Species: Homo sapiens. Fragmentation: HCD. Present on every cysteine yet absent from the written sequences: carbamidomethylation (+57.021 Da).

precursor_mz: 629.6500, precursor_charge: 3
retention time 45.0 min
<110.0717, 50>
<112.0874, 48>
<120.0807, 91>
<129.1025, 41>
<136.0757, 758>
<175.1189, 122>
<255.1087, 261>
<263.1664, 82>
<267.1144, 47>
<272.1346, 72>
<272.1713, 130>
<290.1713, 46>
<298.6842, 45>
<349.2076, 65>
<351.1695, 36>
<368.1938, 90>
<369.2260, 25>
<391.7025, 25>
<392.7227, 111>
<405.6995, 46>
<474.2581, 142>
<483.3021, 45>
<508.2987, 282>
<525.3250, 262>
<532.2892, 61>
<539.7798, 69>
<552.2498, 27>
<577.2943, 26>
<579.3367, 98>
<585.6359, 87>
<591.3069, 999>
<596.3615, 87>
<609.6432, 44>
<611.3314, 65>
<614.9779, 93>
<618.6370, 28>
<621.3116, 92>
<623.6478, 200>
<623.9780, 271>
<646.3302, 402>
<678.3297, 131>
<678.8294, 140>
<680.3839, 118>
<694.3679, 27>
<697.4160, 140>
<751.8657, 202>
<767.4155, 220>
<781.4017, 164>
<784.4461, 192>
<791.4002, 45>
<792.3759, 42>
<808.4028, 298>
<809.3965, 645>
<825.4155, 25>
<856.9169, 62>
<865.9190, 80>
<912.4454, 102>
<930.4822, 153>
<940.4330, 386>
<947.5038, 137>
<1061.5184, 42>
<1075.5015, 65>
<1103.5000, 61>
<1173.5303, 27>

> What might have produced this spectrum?
DRLFNYMYSTAPRPR (very high)

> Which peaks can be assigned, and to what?
immonium R-NH3	112.0874
immonium F	120.0807
immonium Y	136.0757
y1+	175.1189
b2-NH3+	255.1087
y4++	263.1664
b2+	272.1346
y2+	272.1713
y5-NH3++	290.1713
y5++	298.6842
y6++	349.2076
b3-NH3+	368.1938
y7++	392.7227
y8++	474.2581
y4-NH3+	508.2987
y4+	525.3250
b4+	532.2892
y9++	539.7798
b8++	552.2498
y5-NH3+	579.3367
y14+++	591.3069
y5+	596.3615
y10++	621.3116
precursor-H2O+++	623.6478
precursor-NH3+++	623.9780
b5+	646.3302
y11++	678.3297
y11++ isotope	678.8294
y6-NH3+	680.3839
y6+	697.4160
y12++	751.8657
y7-NH3+	767.4155
a6+	781.4017
y7+	784.4461
b6-NH3+	792.3759
b6+	809.3965
b14++	856.9169
a7+	912.4454
y8-NH3+	930.4822
b7+	940.4330
y8+	947.5038
y9-NH3+	1061.5184
a8+	1075.5015
b8+	1103.5000